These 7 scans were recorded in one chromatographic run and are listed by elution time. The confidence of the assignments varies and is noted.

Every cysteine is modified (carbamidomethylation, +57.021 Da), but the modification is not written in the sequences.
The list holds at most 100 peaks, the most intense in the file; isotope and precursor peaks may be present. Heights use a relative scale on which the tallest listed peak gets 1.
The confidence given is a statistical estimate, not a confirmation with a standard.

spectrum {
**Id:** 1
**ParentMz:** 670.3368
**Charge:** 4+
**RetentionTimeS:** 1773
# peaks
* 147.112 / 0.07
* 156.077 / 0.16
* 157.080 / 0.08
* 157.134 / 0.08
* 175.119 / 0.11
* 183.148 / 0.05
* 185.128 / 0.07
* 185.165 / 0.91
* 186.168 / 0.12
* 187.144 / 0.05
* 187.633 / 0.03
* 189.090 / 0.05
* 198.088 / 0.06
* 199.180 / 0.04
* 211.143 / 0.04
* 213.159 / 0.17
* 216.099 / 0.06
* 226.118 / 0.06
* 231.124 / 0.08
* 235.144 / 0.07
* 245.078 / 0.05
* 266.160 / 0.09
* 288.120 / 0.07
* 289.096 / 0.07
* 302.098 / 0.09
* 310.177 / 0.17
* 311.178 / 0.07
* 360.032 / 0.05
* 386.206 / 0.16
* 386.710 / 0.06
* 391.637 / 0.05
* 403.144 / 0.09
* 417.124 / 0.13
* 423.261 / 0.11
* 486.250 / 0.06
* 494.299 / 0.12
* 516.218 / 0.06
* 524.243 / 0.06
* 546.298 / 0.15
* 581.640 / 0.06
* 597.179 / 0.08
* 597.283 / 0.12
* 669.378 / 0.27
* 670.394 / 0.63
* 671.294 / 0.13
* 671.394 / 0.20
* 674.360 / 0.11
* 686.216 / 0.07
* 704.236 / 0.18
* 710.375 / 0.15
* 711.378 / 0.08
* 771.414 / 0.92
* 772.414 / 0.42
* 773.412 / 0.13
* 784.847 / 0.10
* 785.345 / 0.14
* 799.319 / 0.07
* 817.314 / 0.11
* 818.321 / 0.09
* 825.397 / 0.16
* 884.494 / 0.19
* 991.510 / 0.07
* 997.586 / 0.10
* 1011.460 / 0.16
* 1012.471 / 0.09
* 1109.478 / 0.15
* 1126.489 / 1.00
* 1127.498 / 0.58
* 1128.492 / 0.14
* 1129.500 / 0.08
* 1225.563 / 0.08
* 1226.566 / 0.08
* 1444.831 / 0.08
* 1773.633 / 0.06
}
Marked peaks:
175.12  y1
546.30  y5
674.36  y6
771.41  y7
386.21  y7 2+
884.49  y8
997.59  y9
266.16  b2
991.51  b9
597.28  b11 2+
784.85  b14 2+
386.71  y7 2+ iso1
772.41  y7 iso1
773.41  y7 iso2
785.35  b14 2+ iso1
Candidate sequences:
1. KHPLANTNDSDSCQLIIPQSQVGR | 0.90
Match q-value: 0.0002

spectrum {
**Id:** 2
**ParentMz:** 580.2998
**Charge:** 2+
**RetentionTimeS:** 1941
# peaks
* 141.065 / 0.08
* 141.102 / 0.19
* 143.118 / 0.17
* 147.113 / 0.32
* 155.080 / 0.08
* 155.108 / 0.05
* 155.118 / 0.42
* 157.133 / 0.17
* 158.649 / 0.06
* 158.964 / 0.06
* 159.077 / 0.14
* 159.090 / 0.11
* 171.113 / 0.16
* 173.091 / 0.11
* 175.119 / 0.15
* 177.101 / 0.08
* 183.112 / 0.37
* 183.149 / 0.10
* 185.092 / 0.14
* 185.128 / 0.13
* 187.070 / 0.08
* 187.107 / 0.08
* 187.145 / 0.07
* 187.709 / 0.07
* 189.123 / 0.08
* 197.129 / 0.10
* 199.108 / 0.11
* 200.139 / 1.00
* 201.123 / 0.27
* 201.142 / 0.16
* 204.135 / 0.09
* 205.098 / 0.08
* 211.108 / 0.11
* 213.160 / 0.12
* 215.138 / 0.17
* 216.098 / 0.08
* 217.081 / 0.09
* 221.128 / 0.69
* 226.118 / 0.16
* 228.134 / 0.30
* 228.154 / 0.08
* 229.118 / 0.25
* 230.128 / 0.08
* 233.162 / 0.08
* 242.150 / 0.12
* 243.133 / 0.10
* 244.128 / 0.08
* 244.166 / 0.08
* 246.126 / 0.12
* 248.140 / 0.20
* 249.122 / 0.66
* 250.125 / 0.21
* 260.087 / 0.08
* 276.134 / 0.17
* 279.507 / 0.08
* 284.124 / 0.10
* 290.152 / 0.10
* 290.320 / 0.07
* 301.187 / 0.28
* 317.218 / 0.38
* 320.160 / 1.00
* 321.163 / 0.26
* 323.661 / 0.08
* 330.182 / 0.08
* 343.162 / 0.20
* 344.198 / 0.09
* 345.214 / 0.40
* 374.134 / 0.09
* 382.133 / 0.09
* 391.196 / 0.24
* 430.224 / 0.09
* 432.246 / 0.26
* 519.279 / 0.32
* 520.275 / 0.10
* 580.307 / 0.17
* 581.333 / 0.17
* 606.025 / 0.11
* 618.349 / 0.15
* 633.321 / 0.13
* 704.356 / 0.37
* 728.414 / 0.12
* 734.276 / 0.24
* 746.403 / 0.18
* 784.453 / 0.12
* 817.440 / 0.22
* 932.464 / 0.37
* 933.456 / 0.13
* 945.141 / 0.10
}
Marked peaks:
147.11  y1
317.22  y3
432.25  y4
519.28  y5
633.32  y6
704.36  y7
817.44  y8
932.46  y9
228.13  b2
343.16  b3
211.11  b2-NH3
200.14  a2
260.09  SDG internal
201.14  a2 iso1
Candidate sequences:
1. NIDLANSDGLK | 0.99
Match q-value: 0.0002

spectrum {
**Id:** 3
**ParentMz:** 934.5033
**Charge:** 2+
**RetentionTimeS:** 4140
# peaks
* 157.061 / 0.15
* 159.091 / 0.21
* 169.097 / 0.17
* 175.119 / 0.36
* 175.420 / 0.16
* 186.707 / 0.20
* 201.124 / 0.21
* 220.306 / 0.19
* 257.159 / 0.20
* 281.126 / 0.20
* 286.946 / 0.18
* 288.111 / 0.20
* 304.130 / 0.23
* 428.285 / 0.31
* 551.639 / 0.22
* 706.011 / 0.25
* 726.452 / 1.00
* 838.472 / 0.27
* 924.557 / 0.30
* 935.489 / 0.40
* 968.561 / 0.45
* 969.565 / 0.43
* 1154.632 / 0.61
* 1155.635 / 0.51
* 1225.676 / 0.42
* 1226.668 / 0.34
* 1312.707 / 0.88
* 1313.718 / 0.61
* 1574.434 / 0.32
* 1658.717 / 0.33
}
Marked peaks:
175.12  y1
726.45  y6
968.56  y8
1154.63  y9
1225.68  y10
1312.71  y11
201.12  LS internal
159.09  immonium W
969.57  y8 iso1
1155.64  y9 iso1
1313.72  y11 iso1
Candidate sequences:
1. SALGGGLSAWNQPIEVIR | 0.90
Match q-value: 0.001

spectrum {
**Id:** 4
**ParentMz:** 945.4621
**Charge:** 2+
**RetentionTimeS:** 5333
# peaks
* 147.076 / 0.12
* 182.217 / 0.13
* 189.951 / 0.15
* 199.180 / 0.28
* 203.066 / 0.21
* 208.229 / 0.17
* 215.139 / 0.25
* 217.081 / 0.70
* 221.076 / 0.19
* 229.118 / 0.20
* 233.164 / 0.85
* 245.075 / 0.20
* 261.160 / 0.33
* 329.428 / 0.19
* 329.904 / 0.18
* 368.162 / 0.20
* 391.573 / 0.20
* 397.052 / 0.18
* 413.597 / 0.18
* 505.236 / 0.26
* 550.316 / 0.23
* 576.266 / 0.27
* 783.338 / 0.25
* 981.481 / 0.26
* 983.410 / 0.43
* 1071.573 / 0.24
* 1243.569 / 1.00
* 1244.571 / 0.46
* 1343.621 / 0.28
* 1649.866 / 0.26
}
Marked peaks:
221.08  y2
261.16  b2
505.24  b4
981.48  b8
1243.57  b10
203.07  y2-H2O
233.16  a2
1244.57  b10 iso1
Candidate sequences:
1. FLDEYKNAFDVIITDS | 0.90
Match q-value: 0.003

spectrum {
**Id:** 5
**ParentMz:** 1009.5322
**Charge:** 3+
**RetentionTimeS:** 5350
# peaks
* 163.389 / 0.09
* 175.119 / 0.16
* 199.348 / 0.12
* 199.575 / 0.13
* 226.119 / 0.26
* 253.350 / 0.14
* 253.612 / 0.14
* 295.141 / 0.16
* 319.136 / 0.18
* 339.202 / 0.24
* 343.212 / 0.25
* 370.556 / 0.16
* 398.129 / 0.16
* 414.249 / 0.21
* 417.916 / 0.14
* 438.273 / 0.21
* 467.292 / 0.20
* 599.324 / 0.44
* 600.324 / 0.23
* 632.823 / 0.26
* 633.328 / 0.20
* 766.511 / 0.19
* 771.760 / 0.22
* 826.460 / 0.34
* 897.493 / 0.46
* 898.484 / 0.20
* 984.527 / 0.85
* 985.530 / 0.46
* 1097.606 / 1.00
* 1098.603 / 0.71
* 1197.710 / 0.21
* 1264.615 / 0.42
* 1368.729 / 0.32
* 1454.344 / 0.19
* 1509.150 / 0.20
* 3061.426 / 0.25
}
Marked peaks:
175.12  y1
343.21  y3
414.25  y4
599.32  y6
826.46  y8
897.49  y9
984.53  y10
1097.61  y11
438.27  b4
632.82  b11 2+
226.12  PQ internal
339.20  PQI internal
600.32  y6 iso1
633.33  b11 2+ iso1
985.53  y10 iso1
1098.60  y11 iso1
Candidate sequences:
1. VPQIKPEDVEEVFFGNVLSANLGQAPAR as its M+2 isotope | 0.60
2. VPQIKPEDVEEVFFGN(deam)VLSANLGQAPAR as its M+1 isotope | 0.30

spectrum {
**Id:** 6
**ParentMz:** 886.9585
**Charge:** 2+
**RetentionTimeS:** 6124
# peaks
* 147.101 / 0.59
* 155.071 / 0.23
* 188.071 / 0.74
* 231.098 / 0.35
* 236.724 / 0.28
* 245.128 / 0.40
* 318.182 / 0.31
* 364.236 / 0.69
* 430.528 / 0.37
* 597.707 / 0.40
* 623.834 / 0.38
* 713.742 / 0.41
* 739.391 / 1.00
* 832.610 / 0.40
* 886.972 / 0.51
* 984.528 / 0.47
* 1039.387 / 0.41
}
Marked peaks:
318.18  y2
364.24  b3
739.39  b6
Candidate sequences:
1. LLHPFMPFITEELW | 0.60

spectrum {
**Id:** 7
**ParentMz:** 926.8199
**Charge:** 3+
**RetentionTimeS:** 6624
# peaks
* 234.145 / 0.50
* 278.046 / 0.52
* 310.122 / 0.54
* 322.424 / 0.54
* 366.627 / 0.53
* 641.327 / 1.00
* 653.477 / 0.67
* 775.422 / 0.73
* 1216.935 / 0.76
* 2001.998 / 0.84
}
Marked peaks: -
Candidate sequences: none found

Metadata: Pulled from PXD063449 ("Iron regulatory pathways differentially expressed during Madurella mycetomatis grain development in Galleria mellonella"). Taxon: Madurella mycetomatis. Cleavage enzyme: trypsin. MS instrument: Q Exactive | fragmentation: HCD.